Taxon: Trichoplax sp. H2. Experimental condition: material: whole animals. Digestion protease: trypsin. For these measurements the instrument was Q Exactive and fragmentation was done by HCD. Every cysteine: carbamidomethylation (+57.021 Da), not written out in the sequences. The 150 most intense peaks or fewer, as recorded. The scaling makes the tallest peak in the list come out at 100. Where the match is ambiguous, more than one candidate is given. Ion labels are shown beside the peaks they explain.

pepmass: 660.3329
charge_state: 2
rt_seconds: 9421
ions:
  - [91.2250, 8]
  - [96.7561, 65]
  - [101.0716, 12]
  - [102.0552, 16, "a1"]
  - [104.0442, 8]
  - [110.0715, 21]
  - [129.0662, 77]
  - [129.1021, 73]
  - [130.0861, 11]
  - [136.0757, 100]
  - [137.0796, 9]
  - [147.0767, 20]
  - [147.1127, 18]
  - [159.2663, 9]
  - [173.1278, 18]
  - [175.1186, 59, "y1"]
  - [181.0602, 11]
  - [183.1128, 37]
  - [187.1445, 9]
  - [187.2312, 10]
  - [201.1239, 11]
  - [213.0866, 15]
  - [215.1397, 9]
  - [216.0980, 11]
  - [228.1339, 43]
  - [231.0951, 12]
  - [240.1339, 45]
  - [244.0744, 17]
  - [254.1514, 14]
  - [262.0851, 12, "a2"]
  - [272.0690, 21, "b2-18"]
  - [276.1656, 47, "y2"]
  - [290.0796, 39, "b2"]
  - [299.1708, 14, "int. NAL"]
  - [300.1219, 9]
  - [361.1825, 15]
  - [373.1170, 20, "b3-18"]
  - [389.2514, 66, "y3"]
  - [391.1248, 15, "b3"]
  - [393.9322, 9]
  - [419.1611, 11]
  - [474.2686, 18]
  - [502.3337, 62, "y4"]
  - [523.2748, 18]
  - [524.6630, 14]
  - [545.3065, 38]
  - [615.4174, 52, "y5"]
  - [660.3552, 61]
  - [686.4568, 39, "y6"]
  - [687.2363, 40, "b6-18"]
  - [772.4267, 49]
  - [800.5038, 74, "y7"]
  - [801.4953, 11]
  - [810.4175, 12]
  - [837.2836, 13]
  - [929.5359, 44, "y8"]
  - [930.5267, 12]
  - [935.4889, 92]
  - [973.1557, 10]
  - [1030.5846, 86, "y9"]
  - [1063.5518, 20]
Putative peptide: ECTENALLLTR (99%)
PTMs: only the fixed ones; Theoretical neutral mass: 1318.6551 Da; Precursor error: -2.9 ppm; Matched intensity: 39%; Cleavages seen: 9 of 10